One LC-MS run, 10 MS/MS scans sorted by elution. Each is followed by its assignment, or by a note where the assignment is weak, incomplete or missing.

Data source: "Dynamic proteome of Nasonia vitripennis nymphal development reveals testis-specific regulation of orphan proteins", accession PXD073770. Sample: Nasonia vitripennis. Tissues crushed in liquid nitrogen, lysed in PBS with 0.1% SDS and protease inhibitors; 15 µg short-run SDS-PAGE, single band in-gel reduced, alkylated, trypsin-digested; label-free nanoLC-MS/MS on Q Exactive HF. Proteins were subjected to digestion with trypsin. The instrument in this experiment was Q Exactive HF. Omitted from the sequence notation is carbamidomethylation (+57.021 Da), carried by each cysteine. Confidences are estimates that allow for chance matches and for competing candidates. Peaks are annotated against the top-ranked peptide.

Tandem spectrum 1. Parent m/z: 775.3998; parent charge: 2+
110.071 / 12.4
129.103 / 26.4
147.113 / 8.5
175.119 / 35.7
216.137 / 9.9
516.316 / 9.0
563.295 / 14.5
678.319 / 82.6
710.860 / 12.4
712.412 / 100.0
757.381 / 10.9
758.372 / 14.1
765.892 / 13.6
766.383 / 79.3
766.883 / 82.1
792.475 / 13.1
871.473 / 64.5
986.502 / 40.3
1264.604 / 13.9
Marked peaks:
175.119	y1
563.295	b4
678.319	b5
710.860	y11^2
765.892	precursor-18^2
766.383	precursor-17^2
766.883	precursor-17^2+i
871.473	y7
986.502	y8
1264.604	y10
Best hit: KRYDDQLAQQQR via the M+1 peak (prob. 90%)

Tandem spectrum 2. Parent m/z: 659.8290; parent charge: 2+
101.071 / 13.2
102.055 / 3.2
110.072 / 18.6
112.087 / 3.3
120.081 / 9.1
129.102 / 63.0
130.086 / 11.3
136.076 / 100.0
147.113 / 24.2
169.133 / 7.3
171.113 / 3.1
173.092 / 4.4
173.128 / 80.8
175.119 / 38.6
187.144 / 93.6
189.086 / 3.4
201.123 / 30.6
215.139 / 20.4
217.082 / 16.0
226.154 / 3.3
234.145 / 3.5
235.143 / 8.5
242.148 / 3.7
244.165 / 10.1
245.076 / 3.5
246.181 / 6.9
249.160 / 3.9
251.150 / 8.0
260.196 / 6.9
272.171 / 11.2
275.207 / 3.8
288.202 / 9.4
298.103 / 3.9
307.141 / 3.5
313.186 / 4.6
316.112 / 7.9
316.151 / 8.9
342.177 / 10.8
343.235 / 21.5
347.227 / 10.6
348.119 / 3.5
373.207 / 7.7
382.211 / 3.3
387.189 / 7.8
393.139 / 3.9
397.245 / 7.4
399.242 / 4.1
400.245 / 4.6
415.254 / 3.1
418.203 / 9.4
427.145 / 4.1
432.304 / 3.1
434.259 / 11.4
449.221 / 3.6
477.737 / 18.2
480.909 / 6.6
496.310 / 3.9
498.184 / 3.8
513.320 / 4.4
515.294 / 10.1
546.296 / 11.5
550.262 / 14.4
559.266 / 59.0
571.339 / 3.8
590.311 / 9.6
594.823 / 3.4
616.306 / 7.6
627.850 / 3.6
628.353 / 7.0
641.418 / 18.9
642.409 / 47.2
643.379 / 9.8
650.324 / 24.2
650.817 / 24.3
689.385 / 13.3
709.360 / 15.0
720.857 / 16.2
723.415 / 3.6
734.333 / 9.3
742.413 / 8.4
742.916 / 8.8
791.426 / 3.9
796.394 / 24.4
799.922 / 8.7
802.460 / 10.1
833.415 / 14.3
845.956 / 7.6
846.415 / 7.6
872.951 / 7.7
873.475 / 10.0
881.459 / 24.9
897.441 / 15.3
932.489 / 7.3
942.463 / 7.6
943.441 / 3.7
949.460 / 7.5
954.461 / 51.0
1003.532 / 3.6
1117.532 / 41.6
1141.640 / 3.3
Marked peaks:
102.055	immonium E
112.087	immonium R-17
136.076	immonium Y
173.128	a2
175.119	y1
189.086	int(TS)
201.123	b2
418.203	y3
449.221	y7^2
477.737	y8^2
546.296	y4
550.262	y9-18^2
559.266	y9^2
650.324	precursor-18^2
650.817	precursor-17^2
709.360	y5
796.394	y6
897.441	y7
954.461	y8
1117.532	y9
Best hit: SLYGTSYKNER via the M+1 peak (prob. 99%)

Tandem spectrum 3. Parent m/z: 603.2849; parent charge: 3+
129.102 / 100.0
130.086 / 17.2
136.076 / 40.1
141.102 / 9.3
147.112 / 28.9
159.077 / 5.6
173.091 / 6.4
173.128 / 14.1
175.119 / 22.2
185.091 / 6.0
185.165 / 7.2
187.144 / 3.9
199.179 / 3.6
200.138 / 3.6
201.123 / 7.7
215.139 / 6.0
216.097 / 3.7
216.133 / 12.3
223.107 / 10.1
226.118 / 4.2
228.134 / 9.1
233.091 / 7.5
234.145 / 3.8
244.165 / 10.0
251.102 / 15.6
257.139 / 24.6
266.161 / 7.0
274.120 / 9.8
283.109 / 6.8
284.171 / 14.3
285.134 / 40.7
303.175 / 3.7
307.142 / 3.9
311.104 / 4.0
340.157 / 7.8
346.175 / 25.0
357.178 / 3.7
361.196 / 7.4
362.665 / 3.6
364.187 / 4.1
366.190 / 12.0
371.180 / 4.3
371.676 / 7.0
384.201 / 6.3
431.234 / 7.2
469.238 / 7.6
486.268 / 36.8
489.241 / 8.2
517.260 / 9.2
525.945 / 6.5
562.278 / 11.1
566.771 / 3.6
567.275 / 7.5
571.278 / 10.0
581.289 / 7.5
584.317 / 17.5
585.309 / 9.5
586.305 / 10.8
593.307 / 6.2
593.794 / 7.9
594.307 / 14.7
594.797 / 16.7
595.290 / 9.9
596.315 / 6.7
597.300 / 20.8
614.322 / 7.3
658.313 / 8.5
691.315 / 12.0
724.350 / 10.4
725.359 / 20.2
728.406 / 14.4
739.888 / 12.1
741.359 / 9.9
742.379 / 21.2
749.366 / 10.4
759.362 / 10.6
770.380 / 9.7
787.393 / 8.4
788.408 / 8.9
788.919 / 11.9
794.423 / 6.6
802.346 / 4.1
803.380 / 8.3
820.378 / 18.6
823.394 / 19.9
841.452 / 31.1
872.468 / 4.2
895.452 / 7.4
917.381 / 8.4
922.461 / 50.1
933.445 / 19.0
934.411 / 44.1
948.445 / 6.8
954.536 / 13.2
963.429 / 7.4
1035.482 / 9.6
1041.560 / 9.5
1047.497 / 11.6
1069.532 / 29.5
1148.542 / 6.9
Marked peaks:
129.102	y1-18
130.086	y1-17
147.112	y1
173.091	b3^2
216.133	b2
266.161	y2-18
284.171	y2
371.180	b7-18^2
371.676	b7-17^2
431.234	y3
562.278	y4
658.313	b6
691.315	y5
741.359	b7-18
759.362	b7
802.346	y6-18
917.381	y7-17
934.411	y7
1047.497	y8
1148.542	y9
Best hit: SKEANQTLNEEMFHK via the M+2 peak (prob. 90%)

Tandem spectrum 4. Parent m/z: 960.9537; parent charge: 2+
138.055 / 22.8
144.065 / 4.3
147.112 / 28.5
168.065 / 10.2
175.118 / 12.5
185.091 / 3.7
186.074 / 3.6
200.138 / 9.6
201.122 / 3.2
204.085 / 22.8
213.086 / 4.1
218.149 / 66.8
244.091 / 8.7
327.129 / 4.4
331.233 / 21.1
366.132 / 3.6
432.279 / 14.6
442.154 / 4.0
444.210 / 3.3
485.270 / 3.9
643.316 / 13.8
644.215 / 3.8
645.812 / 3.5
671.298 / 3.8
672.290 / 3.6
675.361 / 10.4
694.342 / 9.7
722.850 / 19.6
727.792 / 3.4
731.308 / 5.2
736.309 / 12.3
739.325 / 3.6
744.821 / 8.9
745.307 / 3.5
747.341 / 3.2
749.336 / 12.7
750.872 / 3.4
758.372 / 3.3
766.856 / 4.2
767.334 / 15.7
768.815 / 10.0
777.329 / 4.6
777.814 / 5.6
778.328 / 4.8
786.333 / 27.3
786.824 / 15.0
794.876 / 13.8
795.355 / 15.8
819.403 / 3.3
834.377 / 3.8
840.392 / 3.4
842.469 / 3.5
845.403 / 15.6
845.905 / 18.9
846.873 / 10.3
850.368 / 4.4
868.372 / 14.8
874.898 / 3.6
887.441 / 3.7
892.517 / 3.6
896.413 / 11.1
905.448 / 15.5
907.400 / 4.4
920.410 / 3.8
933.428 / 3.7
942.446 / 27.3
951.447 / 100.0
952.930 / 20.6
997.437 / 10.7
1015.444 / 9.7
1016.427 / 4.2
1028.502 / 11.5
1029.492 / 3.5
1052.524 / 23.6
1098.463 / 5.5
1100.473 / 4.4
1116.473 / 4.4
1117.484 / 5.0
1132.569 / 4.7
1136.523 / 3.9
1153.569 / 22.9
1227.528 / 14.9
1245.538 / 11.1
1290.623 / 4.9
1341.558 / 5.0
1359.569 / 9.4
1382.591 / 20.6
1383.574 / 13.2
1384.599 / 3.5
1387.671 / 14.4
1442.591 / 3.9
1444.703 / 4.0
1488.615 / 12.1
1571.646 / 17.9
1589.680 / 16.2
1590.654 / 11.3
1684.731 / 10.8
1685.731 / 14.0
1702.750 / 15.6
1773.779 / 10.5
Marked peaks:
147.112	y1
200.138	y2-18
201.122	y2-17
213.086	b2-18
218.149	y2
244.091	int(EN)
331.233	y3
432.279	y4
645.812	y11^2
671.298	b13-18^2
675.361	y6
694.342	y12^2
722.850	y13^2
736.309	b14-17^2
744.821	b14^2
767.334	b8
786.333	b15-18^2
786.824	b15-17^2
794.876	y15^2
845.403	y16^2
845.905	y16^2+i
850.368	b9-18
868.372	b9
887.441	y8-18
905.448	y8
951.447	precursor-18^2
997.437	b10-18
1015.444	b10
1052.524	y9
1098.463	b11-18
1116.473	b11
1117.484	b11+i
1136.523	y10-17
1153.569	y10
1227.528	b12-18
1245.538	b12
1290.623	y11
1341.558	b13-18
1359.569	b13
1387.671	y12
1444.703	y13
1488.615	b14
1571.646	b15-18
1589.680	b15
1684.731	b16-18
1685.731	b16-17
1702.750	b16
1773.779	b17
Best hit: ETTGSGPHTFTENETIAK via the M+1 peak (prob. 99%)

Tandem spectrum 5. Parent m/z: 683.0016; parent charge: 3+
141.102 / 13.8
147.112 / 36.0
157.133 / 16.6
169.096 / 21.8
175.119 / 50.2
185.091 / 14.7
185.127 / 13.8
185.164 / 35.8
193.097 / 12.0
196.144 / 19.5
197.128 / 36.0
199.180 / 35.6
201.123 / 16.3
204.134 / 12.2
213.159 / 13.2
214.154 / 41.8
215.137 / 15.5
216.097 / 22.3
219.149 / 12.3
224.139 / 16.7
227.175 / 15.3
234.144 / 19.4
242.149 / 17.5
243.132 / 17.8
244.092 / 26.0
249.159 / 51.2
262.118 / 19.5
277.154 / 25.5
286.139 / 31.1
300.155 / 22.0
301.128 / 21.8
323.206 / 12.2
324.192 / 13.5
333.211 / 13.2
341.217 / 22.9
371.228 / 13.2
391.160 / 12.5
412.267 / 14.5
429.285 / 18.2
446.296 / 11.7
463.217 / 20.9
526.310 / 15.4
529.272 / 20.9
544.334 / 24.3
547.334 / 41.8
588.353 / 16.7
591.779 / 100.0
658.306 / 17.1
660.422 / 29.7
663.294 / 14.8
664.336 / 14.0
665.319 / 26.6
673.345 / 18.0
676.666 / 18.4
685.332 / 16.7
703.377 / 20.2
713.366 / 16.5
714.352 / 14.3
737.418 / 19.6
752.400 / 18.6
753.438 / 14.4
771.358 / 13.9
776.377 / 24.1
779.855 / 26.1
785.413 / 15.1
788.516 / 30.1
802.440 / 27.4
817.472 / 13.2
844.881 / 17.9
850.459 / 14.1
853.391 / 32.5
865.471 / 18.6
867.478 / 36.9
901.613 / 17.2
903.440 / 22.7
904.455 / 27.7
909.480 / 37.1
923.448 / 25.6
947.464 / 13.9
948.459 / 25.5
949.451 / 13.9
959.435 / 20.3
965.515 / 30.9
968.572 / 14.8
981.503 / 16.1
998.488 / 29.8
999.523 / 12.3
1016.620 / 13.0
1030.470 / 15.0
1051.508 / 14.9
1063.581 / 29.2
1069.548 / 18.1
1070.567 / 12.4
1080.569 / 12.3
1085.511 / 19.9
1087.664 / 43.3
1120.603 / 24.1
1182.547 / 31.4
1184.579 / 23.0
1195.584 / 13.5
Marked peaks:
147.112	y1
214.154	a2
224.139	b2-18
242.149	b2
323.206	b3-18
324.192	b3-17
341.217	b3
391.160	int(FNE)
412.267	y3
526.310	y4
658.306	y11^2
676.666	precursor-18^3
713.366	b6-18
714.352	b6-17
753.438	y6
779.855	y13^2
844.881	y14-17^2
850.459	y7-17
853.391	y14^2
867.478	y7
959.435	b8-18
1030.470	b9-18
1069.548	y9
1184.579	y10
Best hit: QLVFNEMDAMNNLNHKK via the M+1 peak (prob. 99%)

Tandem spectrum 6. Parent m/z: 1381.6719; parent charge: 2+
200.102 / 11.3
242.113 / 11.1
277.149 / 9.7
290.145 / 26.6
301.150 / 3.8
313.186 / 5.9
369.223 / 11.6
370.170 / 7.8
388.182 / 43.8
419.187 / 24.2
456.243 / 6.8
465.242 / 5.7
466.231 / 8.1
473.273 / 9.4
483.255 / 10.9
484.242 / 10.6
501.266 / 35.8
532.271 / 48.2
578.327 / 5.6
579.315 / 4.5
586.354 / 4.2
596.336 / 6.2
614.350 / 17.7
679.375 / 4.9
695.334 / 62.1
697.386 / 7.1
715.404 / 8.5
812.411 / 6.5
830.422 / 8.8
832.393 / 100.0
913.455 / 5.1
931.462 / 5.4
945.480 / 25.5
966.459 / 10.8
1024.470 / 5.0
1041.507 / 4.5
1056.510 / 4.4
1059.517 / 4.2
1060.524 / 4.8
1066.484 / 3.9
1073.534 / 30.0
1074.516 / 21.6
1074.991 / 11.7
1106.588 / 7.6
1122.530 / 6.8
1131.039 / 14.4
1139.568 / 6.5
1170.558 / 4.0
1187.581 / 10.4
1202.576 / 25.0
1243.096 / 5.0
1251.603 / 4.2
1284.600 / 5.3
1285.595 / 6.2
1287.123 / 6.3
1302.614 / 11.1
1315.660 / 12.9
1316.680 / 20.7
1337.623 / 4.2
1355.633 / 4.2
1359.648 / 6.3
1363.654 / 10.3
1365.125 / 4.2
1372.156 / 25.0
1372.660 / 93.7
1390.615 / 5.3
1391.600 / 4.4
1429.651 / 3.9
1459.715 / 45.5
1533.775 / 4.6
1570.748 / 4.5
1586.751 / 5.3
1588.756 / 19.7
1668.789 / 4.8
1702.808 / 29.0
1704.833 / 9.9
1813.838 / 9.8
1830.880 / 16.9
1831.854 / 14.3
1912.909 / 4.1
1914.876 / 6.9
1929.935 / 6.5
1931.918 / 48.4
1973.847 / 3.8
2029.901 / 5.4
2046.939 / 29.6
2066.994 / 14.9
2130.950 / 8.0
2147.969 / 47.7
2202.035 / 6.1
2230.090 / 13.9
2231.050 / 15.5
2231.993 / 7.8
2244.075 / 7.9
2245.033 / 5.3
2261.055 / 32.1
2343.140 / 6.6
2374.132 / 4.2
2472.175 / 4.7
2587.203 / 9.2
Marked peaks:
200.102	int(AQ)
242.113	b3-18
290.145	y2
301.150	int(TAQ)
313.186	int(AQI)
370.170	b4-18
388.182	b4
419.187	y3
473.273	a5
483.255	b5-18
484.242	b5-17
501.266	b5
532.271	y4
586.354	a6
596.336	b6-18
614.350	b6
695.334	y5
697.386	b7-18
715.404	b7
812.411	b8-18
830.422	b8
832.393	y6
913.455	b9-18
931.462	b9
945.480	y7
966.459	y16^2
1041.507	b10-18
1056.510	y8-17
1059.517	b10
1060.524	b10+i
1073.534	y8
1122.530	y19-17^2
1131.039	y19^2
1187.581	y20^2
1202.576	y9
1243.096	y21-17^2
1251.603	y21^2
1284.600	b12-18
1285.595	b12-17
1287.123	y22^2
1302.614	b12
1315.660	y10
1372.156	precursor-18^2
1372.660	precursor-18^2+i
1429.651	b14-17
1459.715	y12
1570.748	y13-18
1588.756	y13
1702.808	y14
1813.838	y15-17
1830.880	y15
1912.909	b18-17
1914.876	y16-17
1929.935	b18
1931.918	y16
2029.901	y17-17
2046.939	y17
2066.994	b19
2130.950	y18-17
2147.969	y18
2261.055	y19
2343.140	b21
2374.132	y20
2472.175	b22
2587.203	b23
Best hit: STAQILTDTQNESGLEQIHYLEDR via the M+1 peak (prob. 99%)

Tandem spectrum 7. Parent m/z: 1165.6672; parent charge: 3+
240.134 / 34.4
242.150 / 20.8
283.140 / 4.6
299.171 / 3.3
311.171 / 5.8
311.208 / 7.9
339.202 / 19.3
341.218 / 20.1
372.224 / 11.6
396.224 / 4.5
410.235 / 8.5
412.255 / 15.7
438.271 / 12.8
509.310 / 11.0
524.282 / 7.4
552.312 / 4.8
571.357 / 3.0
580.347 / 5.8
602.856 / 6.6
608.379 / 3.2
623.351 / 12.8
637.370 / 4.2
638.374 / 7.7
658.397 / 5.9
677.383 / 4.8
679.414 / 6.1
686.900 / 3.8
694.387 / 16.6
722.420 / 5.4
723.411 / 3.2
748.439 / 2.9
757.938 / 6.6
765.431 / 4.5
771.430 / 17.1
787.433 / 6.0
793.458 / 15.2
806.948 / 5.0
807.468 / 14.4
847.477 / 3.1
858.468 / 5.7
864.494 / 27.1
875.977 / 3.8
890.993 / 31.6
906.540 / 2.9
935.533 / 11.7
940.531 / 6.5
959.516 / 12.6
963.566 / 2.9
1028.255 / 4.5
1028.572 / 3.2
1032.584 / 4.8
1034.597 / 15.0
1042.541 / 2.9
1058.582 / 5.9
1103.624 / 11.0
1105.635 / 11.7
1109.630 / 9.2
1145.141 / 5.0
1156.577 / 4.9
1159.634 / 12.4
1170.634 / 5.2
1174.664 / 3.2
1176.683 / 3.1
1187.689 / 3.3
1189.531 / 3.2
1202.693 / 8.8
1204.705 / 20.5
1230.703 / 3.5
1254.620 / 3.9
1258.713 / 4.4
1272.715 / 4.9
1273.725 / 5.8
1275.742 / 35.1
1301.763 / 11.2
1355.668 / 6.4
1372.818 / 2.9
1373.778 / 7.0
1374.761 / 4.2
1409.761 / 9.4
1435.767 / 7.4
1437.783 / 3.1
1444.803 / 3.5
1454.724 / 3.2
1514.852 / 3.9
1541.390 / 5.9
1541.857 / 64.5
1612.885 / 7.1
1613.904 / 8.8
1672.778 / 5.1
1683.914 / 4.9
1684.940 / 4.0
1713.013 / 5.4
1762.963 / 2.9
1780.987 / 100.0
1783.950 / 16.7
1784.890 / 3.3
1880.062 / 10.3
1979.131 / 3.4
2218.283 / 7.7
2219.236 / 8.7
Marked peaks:
240.134	int(APA)
242.150	b2
283.140	int(PGQ)
299.171	int(QVA)
311.171	int(APAA)
339.202	int(AVAP)
341.218	b3
372.224	y3
396.224	int(QVAP)
412.255	b4
438.271	int(PAAVV)
509.310	b5
524.282	int(PGQLQ)
571.357	y5
623.351	int(PGQLQV)
694.387	b7
771.430	y15^2
787.433	y7
806.948	y16^2
807.468	b8
858.468	y8
890.993	y18^2
935.533	b9
940.531	y19^2
959.516	y9
1034.597	b10
1058.582	y10
1105.635	b11
1109.630	y23^2
1145.141	y24^2
1159.634	y11
1187.689	b12-17
1204.705	b12
1258.713	b13-17
1272.715	y12
1273.725	y12+i
1275.742	b13
1373.778	y13
1444.803	y14
1514.852	b16
1541.857	y15
1612.885	y16
1683.914	y17
1713.013	b18
1762.963	y18-18
1780.987	y18
1880.062	y19
1979.131	y20
Best hit: LQVAPGQLQVAVAPAAVVPAAPATLTVTASEAKPQK via the M+2 peak (prob. 99%)

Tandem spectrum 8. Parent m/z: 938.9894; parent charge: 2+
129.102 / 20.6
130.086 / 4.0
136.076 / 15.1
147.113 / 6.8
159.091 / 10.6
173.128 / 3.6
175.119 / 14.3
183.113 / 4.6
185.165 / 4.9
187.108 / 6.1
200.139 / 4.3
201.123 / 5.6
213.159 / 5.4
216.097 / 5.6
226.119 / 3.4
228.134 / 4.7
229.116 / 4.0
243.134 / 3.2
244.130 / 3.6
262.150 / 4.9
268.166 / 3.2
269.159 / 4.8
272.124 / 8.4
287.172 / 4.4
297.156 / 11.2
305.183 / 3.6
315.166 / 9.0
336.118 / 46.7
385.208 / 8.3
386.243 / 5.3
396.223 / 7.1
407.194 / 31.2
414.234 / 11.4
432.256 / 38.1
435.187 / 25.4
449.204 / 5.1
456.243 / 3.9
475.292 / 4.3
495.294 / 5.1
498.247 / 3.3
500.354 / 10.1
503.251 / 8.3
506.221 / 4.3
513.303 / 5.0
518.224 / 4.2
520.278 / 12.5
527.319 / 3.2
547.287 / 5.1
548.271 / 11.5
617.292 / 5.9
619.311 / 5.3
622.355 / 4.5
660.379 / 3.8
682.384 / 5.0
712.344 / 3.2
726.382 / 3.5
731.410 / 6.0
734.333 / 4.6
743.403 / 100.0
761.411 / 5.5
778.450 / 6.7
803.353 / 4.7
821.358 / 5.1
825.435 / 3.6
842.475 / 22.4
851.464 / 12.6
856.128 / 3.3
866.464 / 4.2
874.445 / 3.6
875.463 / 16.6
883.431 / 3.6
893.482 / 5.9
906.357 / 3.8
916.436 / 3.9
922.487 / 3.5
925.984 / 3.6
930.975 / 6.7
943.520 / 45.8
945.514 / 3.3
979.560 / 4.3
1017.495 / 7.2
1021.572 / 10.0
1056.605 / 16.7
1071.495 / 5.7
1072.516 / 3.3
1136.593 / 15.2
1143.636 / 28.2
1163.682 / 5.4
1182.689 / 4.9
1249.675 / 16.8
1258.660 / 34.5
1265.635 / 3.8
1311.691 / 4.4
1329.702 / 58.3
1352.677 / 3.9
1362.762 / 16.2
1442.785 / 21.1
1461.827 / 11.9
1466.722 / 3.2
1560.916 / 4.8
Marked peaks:
136.076	immonium Y
173.128	int(SL-28)
175.119	y1
183.113	int(SL-18)
185.165	int(VI-28)
201.123	int(SL)
213.159	int(VI)
262.150	y2
272.124	int(GDV)
336.118	b3
385.208	int(GDVI)
407.194	a4
432.256	y4
435.187	b4
520.278	a5
547.287	y5
548.271	b5
619.311	b6
726.382	y7-17
734.333	b7
743.403	y7
803.353	b8-18
842.475	y8
916.436	b9-18
943.520	y9
1017.495	b10-18
1056.605	y10
1143.636	y11
1258.660	y12
1311.691	y13-18
1329.702	y13
1442.785	y14
Best hit: YGDVIADSLTVPVN(+0.98)GISR (prob. 99%)

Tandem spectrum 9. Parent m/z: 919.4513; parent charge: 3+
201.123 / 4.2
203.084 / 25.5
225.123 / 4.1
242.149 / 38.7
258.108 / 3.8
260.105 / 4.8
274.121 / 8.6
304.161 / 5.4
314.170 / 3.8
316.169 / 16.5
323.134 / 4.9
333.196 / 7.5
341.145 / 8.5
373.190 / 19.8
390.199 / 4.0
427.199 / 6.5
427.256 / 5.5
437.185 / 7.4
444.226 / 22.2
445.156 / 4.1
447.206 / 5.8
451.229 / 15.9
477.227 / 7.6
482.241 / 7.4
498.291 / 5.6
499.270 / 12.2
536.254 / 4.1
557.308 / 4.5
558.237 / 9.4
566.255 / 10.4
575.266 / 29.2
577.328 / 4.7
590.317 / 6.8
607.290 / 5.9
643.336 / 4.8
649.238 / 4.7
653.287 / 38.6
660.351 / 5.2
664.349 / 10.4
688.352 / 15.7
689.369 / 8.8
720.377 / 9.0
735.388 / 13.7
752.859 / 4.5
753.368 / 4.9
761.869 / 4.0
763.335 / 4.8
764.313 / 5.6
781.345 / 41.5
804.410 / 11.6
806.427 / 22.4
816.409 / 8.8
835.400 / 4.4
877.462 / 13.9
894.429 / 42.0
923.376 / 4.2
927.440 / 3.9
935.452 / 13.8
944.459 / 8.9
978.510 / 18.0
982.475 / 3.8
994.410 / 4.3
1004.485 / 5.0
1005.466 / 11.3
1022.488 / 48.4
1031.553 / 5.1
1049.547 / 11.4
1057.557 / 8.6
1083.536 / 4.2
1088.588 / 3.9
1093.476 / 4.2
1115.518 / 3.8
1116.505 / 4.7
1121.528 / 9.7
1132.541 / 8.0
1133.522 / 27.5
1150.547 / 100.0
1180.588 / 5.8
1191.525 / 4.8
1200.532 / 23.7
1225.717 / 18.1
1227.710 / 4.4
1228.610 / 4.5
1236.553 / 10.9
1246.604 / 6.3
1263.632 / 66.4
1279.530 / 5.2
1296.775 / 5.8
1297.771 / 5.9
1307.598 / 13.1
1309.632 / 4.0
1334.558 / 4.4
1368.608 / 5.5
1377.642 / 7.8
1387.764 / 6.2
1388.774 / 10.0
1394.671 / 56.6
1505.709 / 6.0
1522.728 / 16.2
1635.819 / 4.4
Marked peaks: none made
Best hit: no reliable match

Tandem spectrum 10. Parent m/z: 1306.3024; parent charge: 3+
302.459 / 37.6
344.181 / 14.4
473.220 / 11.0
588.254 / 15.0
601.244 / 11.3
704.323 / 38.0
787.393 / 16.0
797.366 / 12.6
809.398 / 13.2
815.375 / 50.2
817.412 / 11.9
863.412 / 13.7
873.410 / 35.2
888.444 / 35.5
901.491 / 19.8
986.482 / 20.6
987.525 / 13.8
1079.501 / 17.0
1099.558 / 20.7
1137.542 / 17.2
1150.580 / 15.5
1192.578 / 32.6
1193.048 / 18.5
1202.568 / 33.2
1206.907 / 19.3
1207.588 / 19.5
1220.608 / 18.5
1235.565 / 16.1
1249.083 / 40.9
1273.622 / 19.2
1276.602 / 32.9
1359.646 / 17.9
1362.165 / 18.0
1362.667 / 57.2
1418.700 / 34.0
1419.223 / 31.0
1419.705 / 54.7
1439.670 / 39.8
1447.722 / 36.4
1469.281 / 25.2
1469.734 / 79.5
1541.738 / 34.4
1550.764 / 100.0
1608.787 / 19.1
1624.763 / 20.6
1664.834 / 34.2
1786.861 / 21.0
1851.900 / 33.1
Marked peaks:
344.181	b3
473.220	b4
588.254	b5
704.323	y7
797.366	b7-18
815.375	b7
817.412	y8
863.412	y16^2
888.444	y9
987.525	y10
1079.501	b9
1192.578	b10
1249.083	y23^2
1276.602	y12
1362.165	y25^2
1362.667	y25^2+i
1418.700	y26^2
1439.670	y13
1550.764	y28^2
1624.763	y15
Best hit: TLEEDNIYTLLILESVVEDTGKYECVAINSAGEAR via the M+2 peak (prob. 90%)